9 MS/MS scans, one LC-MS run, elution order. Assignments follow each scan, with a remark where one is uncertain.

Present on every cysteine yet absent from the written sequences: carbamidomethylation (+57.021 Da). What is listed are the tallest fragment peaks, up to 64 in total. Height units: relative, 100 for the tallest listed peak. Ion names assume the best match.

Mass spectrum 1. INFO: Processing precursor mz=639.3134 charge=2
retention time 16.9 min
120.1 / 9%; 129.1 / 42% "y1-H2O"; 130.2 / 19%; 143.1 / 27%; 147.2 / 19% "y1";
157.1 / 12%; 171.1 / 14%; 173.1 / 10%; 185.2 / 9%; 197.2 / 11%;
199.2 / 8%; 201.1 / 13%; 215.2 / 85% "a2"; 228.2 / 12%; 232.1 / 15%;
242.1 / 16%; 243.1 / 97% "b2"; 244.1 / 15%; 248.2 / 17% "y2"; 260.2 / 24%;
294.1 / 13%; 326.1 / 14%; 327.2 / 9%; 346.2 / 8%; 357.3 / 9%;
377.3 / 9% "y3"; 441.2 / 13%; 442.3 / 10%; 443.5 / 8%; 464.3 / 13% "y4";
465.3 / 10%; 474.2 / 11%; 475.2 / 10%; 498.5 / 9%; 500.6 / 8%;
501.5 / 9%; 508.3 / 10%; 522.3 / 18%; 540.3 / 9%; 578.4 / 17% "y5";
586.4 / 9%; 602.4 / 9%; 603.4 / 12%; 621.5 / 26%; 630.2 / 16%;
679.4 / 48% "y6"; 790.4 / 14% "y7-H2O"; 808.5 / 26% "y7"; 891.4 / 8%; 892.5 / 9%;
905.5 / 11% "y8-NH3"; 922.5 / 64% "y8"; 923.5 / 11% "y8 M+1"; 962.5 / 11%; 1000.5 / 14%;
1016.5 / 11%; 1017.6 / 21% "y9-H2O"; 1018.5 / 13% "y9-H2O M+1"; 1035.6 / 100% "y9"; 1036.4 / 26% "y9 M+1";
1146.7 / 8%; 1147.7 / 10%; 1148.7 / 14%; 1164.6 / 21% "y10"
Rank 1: IELNETNSETK - 99%
Error: -1.9 ppm | Precursor neutral mass: 1276.612 Da | Residues whose order the peaks leave open: none

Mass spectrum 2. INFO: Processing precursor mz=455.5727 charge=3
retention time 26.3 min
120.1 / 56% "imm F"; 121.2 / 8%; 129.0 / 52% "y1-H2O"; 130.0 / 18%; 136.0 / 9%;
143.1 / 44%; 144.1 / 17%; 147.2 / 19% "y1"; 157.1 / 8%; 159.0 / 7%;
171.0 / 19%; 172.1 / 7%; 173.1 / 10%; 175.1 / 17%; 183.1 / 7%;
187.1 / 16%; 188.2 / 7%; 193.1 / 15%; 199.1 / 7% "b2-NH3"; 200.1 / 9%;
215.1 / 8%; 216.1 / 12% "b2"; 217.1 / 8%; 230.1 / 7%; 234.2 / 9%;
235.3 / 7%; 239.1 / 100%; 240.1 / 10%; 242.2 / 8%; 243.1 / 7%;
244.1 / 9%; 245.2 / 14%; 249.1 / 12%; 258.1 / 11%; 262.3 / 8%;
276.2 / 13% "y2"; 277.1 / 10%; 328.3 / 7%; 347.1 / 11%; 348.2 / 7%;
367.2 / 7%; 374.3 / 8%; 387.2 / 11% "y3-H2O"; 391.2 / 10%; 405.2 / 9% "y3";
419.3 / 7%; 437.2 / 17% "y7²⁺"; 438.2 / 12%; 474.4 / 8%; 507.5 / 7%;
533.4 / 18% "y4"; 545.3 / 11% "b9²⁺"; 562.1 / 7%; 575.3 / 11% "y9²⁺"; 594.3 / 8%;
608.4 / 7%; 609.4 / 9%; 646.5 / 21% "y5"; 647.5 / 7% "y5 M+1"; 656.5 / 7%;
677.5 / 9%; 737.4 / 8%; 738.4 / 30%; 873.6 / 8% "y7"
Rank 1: TNFENIIKEEK - 99%
Error: -1.5 ppm | Precursor neutral mass: 1363.696 Da | Residues whose order the peaks leave open: T1-N2, F3-E4, N5-I6

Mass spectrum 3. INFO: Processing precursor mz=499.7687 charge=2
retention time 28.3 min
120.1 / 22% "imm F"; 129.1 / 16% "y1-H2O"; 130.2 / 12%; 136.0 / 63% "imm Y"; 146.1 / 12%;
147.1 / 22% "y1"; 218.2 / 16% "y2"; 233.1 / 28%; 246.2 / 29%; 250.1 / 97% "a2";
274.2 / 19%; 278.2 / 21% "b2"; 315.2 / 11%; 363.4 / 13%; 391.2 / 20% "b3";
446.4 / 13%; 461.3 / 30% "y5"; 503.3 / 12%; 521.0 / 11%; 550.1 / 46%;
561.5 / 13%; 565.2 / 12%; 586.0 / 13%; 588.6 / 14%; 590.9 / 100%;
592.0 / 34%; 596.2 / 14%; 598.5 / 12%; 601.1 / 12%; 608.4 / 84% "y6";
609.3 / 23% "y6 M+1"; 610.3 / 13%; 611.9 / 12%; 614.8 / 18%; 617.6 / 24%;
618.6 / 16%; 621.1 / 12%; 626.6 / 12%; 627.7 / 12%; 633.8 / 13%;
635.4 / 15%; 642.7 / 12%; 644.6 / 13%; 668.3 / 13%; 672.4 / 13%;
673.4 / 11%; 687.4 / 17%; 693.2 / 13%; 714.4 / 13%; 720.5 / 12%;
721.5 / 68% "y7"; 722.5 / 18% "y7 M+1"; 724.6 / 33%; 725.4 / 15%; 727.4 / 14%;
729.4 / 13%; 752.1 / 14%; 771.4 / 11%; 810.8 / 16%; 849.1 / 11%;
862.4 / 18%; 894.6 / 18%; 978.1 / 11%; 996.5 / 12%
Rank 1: NYIFSGVAK - 99%
Error: -0.4 ppm | Precursor neutral mass: 997.523 Da | Residues whose order the peaks leave open: N1-Y2, S5-V7

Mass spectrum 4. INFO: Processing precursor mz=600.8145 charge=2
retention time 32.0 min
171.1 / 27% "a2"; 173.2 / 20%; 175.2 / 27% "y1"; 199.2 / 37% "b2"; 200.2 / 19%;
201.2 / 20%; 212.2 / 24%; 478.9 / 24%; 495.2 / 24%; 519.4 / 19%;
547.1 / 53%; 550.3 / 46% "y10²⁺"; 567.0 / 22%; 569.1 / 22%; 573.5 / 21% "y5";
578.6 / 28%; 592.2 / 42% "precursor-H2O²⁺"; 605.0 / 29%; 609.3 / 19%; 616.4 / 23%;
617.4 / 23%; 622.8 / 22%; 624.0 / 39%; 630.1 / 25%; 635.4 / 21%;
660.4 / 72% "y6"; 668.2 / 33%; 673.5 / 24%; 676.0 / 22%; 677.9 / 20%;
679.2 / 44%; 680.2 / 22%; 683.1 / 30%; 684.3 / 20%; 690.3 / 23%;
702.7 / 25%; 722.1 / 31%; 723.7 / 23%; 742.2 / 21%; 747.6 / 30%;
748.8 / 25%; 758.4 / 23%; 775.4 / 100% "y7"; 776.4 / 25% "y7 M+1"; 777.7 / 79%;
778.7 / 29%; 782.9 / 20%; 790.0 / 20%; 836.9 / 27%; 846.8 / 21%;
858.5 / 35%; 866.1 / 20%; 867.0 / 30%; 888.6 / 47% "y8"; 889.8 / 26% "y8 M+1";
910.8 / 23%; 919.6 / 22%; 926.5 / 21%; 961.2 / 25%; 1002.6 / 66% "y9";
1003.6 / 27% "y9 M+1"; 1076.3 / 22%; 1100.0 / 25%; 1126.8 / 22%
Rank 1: TPNIDSLGLDR - 99%
Error: -0.1 ppm | Precursor neutral mass: 1199.614 Da | Residues whose order the peaks leave open: L7-D10

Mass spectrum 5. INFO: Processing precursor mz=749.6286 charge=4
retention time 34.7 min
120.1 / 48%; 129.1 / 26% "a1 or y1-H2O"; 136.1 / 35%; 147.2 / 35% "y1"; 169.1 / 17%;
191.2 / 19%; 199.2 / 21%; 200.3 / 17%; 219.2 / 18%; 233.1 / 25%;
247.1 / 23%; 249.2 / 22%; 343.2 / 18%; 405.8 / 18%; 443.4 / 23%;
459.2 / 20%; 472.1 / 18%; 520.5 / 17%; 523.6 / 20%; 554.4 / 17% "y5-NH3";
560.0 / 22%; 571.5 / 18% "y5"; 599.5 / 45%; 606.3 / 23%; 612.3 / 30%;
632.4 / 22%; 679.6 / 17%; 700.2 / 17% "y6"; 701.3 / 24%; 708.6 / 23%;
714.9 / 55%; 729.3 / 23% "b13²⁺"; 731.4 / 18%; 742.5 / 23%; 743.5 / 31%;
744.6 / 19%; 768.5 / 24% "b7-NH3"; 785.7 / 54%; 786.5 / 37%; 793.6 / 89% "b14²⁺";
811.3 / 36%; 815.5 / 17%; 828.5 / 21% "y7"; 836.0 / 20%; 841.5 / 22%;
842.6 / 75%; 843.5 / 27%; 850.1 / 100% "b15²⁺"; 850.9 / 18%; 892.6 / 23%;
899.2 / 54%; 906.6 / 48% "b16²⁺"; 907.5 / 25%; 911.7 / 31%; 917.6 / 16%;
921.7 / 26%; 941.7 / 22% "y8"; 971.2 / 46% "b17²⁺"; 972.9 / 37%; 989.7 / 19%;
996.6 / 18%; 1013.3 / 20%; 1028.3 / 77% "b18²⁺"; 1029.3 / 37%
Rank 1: RAVIESENSAERDQLLENLQEGMHVK - 99%
Error: +0.8 ppm | Precursor neutral mass: 2994.485 Da | Residues whose order the peaks leave open: R1-D13, G22-V25

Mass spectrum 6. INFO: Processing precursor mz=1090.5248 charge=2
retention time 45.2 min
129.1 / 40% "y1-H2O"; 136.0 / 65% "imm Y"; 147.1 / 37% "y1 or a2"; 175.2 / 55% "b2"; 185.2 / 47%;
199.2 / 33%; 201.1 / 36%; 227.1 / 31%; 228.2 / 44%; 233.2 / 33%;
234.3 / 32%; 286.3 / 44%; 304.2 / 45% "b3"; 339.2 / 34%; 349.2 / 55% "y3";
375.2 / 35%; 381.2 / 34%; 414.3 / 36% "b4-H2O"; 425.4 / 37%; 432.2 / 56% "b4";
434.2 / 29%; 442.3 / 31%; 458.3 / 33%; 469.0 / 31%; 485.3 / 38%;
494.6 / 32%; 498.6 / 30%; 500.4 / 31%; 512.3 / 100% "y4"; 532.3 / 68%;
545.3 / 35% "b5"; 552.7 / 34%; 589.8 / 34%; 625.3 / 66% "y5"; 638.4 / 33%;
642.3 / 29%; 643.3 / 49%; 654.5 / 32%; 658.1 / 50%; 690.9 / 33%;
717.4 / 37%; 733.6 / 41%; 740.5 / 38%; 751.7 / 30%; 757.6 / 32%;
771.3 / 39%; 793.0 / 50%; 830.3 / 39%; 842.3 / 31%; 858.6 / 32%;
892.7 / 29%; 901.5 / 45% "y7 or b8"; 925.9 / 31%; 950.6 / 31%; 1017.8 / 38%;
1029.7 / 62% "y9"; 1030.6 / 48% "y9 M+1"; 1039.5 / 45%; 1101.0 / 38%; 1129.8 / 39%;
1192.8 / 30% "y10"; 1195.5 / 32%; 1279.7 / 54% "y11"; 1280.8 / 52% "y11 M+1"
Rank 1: SSEQLENISYGAYILYDSK - 99%
Error: +1.4 ppm | Precursor neutral mass: 2179.035 Da | Residues whose order the peaks leave open: E6-I8, G11-I14, D17-K19

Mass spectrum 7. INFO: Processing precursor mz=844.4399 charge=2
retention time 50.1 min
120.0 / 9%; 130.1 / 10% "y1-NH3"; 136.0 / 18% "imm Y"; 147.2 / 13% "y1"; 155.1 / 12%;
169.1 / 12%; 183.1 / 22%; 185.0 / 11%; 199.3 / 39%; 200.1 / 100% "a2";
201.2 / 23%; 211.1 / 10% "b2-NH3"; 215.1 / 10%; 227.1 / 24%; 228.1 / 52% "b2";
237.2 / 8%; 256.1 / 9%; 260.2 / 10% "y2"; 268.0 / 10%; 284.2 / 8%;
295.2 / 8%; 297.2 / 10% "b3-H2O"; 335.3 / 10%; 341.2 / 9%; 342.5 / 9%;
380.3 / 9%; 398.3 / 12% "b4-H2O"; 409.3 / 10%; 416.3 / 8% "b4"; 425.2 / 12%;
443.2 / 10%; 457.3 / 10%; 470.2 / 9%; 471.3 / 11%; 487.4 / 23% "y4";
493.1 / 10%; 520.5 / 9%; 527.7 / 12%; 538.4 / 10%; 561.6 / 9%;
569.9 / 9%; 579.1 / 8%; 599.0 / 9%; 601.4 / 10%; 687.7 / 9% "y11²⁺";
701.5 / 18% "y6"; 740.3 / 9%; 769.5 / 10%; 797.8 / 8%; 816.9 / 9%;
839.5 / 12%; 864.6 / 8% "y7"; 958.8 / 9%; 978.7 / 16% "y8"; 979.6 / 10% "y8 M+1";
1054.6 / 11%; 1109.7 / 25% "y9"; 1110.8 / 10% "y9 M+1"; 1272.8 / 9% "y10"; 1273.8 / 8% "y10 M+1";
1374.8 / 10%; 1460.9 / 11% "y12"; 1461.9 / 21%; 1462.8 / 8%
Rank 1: NISTYMNYTINLLK - 99%
Error: +0.1 ppm | Precursor neutral mass: 1686.865 Da | Residues whose order the peaks leave open: N1-I2, T9-I10, N11-L12

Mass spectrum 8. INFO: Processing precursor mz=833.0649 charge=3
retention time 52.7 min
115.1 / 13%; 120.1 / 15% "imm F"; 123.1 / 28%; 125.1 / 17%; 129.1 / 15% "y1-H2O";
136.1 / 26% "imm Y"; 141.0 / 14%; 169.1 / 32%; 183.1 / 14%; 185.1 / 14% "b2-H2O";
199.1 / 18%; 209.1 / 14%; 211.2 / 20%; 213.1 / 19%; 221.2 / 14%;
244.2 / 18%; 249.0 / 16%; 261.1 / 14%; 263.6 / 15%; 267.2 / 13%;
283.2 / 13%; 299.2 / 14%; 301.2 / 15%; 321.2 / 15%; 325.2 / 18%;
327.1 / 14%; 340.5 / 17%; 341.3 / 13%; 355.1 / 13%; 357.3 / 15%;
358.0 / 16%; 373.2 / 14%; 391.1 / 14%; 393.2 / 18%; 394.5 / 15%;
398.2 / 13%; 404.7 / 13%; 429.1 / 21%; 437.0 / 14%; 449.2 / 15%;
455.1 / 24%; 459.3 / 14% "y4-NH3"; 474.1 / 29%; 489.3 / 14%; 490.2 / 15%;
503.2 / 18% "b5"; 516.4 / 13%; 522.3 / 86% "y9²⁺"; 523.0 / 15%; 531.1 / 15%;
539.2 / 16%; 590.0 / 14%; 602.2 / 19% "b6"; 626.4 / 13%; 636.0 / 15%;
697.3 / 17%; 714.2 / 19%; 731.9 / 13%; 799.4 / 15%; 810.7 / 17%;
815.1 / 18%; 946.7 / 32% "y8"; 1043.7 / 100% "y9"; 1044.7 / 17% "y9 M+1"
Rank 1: DSDQGVTFVYNDIPPEMIELSK - 60% or none of these - 40%
Precursor neutral mass: 2496.173 Da

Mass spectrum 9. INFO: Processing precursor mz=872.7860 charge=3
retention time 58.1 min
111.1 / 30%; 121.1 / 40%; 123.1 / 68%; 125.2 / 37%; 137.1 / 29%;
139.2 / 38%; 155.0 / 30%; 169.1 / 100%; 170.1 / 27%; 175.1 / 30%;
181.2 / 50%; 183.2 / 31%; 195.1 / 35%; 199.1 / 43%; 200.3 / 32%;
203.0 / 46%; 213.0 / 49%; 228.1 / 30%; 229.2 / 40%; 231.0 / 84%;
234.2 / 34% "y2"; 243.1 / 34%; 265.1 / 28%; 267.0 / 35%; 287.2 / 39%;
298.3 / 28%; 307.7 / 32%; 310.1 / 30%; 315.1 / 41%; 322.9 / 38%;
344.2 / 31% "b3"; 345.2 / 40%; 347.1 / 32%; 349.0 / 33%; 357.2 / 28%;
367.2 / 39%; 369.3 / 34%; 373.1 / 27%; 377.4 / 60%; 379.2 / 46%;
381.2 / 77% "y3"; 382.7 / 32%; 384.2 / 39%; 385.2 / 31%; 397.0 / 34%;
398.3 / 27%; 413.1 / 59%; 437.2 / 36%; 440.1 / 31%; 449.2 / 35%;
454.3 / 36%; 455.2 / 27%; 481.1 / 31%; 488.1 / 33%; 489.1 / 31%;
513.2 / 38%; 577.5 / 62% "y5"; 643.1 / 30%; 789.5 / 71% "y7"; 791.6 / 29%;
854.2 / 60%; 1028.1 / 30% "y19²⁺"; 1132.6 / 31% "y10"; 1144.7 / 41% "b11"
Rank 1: TEIFAPLSGDIINIEDVPDPVFSK - 90%
Error: -0.3 ppm | Precursor neutral mass: 2615.336 Da | Residues whose order the peaks leave open: T1-I3, F4-A5, P6-I11, I12-I14, E15-V17, P18-D19, P20-V21, S23-K24

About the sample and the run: This sample is of Buchnera aphidicola str. APS (Acyrthosiphon pisum) origin. Tests a procedure to isolate flagellum basal body complexes from the membrane of the aphid endosymbiont Buchnera aphidicola. Samples were taken at five successive purification steps (lysate, pH 10, first spin, third spin, final pellet) and analysed by proteomics to follow the enrichment of flagellum-related proteins. Sample conditions: strain: APS (symbiont of Acyrthosiphon pisum); material: Buchnera cells isolated from pea aphids; host: Acyrthosiphon pisum line LSR1, 4th instar. The proteins had been digested by trypsin. The mass spectrometer used for acquisition was Orbitrap Fusion. Expect fragment mass errors of up to 0.5 m/z.